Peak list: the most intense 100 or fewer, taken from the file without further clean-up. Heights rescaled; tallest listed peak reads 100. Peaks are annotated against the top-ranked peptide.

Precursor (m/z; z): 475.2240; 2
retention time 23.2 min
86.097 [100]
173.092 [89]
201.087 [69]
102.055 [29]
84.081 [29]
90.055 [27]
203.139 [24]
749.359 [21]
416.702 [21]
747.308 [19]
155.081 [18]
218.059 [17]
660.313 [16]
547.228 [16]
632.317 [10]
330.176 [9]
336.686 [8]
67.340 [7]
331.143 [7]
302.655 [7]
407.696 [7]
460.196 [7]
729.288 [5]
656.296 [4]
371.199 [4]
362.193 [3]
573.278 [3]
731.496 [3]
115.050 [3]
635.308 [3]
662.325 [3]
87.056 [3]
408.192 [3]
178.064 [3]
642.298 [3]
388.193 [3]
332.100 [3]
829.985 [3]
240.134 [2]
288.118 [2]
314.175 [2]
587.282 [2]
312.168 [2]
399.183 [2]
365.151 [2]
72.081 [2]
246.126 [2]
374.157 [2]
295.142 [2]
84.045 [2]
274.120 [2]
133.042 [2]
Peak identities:
86.10: immonium L/I
173.09: a2
201.09: b2
102.06: immonium E
90.06: y1
203.14: y2
749.36: y6
747.31: b6
218.06: int. GC(cam)
547.23: int. SK(gg)GC(cam)
330.18: int. SK(gg)
331.14: int. GC(cam)L
460.20: int. K(gg)GC(cam)
573.28: int. K(gg)GC(cam)L
662.33: y5
288.12: b3
587.28: b5
312.17: int. SK(gg)-18
365.15: b6-18^2
246.13: int. C(cam)L-28
374.16: b6^2
84.05: immonium E-18
274.12: int. C(cam)L
133.04: immonium C(cam)
Sequences that fit: {"AESK(gg)GC(cam)LA": "98%"}
Modified residues: a diglycine remnant of ubiquitin on K4 and carbamidomethylation on C6
Molecular formula: C37H64N12O15S
Precursor error: -0.0 ppm
Matched intensity: 72%
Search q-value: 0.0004
Taxon: Mus musculus
Precursor neutral mass: 948.433 Da

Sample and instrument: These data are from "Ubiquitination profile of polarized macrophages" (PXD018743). Origin (species): Mus musculus. enzyme=trypsin. The mass spectrometer used was Q Exactive, with HCD as the fragmentation method.